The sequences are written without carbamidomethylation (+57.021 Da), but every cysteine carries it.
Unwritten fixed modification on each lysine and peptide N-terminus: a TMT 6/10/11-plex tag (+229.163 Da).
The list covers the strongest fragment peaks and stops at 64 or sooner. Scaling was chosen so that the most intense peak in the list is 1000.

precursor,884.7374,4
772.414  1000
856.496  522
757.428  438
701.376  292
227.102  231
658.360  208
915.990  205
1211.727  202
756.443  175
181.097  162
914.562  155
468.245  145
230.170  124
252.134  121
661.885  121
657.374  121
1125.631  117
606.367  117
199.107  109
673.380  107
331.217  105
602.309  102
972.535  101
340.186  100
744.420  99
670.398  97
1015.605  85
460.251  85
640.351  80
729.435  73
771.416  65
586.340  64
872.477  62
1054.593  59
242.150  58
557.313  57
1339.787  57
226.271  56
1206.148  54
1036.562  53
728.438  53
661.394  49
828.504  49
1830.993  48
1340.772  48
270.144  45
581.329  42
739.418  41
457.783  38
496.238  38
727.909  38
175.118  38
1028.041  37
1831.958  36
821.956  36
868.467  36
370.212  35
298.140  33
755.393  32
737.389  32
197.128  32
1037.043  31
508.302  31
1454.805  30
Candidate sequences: {"TPETVVPTAPELQISTSTDQPVTPKPTSR": 0.99}
PTMs: only the fixed ones
Monoisotopic mass: 3534.9187 Da
Error: +0.5 ppm
Explained intensity: 66%
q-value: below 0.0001
Protein match: Mediator of DNA damage checkpoint protein 1 (MDC1, Q14676)
Species: Homo sapiens
Observed mass: 3534.920 Da
Assignments: 175.118 y1, 181.097 int(PT-H2O), 197.128 int(VP), 199.107 int(PT), 227.102 int(PE), 230.170 intact tag, 242.150 int(LQ), 252.134 int(PTA-H2O), 270.144 int(PTA), 298.140 int(APE), 331.217 b1, 340.186 int(PEL), 457.783 y6++, 460.251 y4, 468.245 int(PELQ), 496.238 int(PTAPE), 508.302 y7++, 557.313 b3, 581.329 int(PELQI), 606.367 y9++, 640.351 b4-H2O, 658.360 b4, 661.394 y10-H2O++, 661.885 y10-NH3++, 670.398 y10++, 727.909 y11++, 729.435 a5, 739.418 b5-H2O, 757.428 b5, 821.956 y13++, 828.504 a6, 856.496 b6, 872.477 y14++, 914.562 y6, 915.990 y15++, 972.535 y16++, 1015.605 y7, 1028.041 y17-NH3++, 1036.562 y17++, 1054.593 b8, 1125.631 b9, 1206.148 y20++, 1211.727 y9, 1339.787 y10, 1454.805 y11

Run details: Species of origin: Homo sapiens. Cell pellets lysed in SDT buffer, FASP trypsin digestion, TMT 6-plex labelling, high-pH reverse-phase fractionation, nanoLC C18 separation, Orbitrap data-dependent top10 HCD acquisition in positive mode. Conditions of this sample: strain: SaOS-2; material: osteosarcoma cells; tmt mix: MST4 overexpression and empty vector control, three replicates each. The protease here was trypsin. The fragmentation method was HCD, and the measurements were made on Orbitrap Fusion.